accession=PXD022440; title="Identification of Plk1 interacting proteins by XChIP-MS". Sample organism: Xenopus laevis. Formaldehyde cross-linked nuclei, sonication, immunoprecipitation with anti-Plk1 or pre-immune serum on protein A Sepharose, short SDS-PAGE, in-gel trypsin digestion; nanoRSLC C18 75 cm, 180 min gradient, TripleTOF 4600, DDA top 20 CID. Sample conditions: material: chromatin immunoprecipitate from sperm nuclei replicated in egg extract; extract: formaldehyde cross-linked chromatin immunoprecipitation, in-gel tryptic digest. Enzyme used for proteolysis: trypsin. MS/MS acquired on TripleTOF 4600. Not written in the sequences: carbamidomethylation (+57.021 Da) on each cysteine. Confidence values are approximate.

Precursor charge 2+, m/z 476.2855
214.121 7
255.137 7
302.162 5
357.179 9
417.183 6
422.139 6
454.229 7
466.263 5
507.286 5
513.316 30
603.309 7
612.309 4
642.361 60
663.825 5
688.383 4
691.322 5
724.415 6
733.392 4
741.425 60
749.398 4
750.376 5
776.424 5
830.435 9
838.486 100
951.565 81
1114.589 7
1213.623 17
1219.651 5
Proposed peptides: {"IPVEQLPR": "99%"}
Share of listed intensity explained: 72%
Protein: NAD-dependent protein deacylase sirtuin-5A, mitochondrial (sirt5-a, Q5HZN8)
Protein positions: 198-205
Neutral mass: 950.556 Da
Assigned peaks: y4 513.316; y5 642.361; y6 741.425; y7 838.486; precursor 951.565; internal VEQ 357.179; internal PVEQ 454.229